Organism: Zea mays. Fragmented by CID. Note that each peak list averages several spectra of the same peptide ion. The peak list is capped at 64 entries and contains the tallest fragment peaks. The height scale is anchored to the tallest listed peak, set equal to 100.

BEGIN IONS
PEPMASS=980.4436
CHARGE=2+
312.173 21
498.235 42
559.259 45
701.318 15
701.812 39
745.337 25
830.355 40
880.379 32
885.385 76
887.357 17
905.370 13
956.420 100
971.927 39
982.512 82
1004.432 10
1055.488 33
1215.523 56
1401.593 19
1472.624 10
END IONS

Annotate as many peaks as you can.
y2 +HR at 312.173 | y4 +GE at 498.235 | y8 at 885.385 | y9 +A at 956.420 | y10 +V at 1055.488 | y11 +C[+57.0215] at 1215.523 | y12 +W at 1401.593 | y13 +A at 1472.624 | y16 2+ +TGE at 880.379 | b6 at 559.259 | b7 +W at 745.337 | b8 +C[+57.0215] at 905.370 | b9 +V at 1004.432 | b8-H2O at 887.357 | p-NH3 2+ at 971.927

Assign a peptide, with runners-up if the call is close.
VTTGEAWC[+57.0215]VANAMAGEHR, 99%

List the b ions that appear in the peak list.
b6, b7, b8 and b9.

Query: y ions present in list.
y2, y4, y8, y9, y10, y11, y12, y13 and y16.